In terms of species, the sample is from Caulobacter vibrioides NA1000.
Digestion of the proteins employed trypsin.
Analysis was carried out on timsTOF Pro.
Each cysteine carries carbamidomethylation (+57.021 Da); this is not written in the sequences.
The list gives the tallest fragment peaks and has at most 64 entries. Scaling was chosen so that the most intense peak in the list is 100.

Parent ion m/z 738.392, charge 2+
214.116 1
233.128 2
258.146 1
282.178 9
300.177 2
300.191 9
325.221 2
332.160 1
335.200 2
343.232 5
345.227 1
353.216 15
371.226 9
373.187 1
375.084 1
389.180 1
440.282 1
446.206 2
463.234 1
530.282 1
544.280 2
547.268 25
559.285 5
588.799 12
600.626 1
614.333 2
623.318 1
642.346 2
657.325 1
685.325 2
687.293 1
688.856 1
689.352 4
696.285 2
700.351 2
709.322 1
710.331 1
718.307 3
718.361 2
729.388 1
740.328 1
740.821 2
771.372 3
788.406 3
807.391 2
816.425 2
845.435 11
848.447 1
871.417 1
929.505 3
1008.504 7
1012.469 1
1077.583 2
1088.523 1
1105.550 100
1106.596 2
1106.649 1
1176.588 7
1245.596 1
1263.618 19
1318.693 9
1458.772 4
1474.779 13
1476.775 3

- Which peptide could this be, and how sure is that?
  VLSAPYGQLPDTSK [high, 99%]

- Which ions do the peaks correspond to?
  b3-H2O 282.178, b3 300.191, int. APY 332.160, a4 343.232, b4-H2O 353.216, b4 371.226, int. APYG 389.180, int. PYGQ 446.206, y10-H2O^2 544.280, y5 547.268, int. PYGQL 559.285, y11^2 588.799, y6-H2O 642.346, y13^2 688.856, precursor-H2O^2 729.388, y7 788.406, b8 816.425, y8 845.435, b9 929.505, y9 1008.504, y10-NH3 1088.523, y10 1105.550, y11 1176.588, y12-H2O 1245.596, y12 1263.618

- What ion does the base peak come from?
  Peak m/z 1105.550 -> y10: the last 10 residues (PYGQLPDTSK), charge 1+.

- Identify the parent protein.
  phosphoserine transaminase (CCNA_03323, A0A0H3CCZ2), residues 121 to 134.

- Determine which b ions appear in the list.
  b3, b4, b8 and b9.

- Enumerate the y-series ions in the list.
  y5, y7, y8, y9, y10, y11, y12 and y13.